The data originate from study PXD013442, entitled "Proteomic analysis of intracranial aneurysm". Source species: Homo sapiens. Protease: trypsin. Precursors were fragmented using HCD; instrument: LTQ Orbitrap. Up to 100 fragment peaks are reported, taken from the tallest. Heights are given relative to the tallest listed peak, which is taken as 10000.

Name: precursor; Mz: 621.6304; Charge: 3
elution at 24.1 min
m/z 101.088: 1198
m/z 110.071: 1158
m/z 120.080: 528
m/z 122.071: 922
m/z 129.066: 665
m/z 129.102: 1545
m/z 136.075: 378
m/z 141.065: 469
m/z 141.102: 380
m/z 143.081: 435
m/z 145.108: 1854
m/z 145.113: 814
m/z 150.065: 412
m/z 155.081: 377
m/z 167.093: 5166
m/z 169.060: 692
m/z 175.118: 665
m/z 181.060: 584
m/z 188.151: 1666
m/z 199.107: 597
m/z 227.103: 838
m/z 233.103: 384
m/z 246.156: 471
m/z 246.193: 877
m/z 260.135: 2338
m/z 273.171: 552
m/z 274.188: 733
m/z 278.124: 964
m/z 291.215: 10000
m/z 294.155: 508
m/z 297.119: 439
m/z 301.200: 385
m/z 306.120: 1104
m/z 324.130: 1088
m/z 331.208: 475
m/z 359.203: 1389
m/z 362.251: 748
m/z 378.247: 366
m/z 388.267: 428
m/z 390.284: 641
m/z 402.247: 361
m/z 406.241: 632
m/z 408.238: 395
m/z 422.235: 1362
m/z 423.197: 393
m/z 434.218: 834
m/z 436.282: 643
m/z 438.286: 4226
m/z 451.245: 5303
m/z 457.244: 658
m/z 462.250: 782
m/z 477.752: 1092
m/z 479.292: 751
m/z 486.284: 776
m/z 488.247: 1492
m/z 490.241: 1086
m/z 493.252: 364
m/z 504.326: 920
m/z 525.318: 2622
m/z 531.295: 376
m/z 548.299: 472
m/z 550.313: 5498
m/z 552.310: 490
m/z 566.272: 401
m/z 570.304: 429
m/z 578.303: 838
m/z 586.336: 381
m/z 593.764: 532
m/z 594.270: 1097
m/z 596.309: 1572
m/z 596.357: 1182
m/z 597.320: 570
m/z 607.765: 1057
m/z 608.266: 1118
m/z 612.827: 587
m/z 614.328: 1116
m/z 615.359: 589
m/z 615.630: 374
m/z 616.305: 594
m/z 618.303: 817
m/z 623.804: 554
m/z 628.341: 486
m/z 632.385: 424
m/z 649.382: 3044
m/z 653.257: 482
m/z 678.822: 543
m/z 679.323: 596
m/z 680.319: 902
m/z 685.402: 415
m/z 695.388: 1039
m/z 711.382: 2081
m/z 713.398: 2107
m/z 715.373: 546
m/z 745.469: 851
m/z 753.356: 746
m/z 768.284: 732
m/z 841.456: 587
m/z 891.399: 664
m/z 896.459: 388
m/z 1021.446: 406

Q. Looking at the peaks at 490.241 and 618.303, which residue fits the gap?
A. A residue mass of 128.059, that of glutamine (Q), matches the observed gap of 128.062.

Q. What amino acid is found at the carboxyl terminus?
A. K = lysine.

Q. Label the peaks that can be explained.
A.
* 291.215 = y1+
* 451.245 = y2+
* 550.313 = y3+
* 649.382 = y4+
* 422.235 = y5++
* 260.135 = b1+
* 359.203 = b2+
* 490.241 = b3+
* 618.303 = b4+
* 891.399 = b7+
* 607.765 = b9++
* 274.188 = y1-NH3+
* 434.218 = y2-NH3+
* 477.752 = y6-H2O++
* 678.822 = y10-NH3++
* 331.208 = a2+
* 462.250 = a3+
* 615.630 = precursor-H2O+++
* 423.197 = internal EH(+57.02)V
* 110.071 = immonium H
* 145.108 = cleaved tag
* 608.266 = b9++ 13C
* 679.323 = y10-NH3++ 13C

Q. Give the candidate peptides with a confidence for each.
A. (+144.10)-DVMQGTDEH(+57.02)VVC(+57.02)K(+144.10)
Reliability: fairly confident

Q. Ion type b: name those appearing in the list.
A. b1, b2, b3, b4, b7 and b9.

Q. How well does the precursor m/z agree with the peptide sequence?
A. By calculation the m/z is 621.6375, which means an error of -11.4 ppm.

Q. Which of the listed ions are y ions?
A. y1, y2, y3, y4 and y5.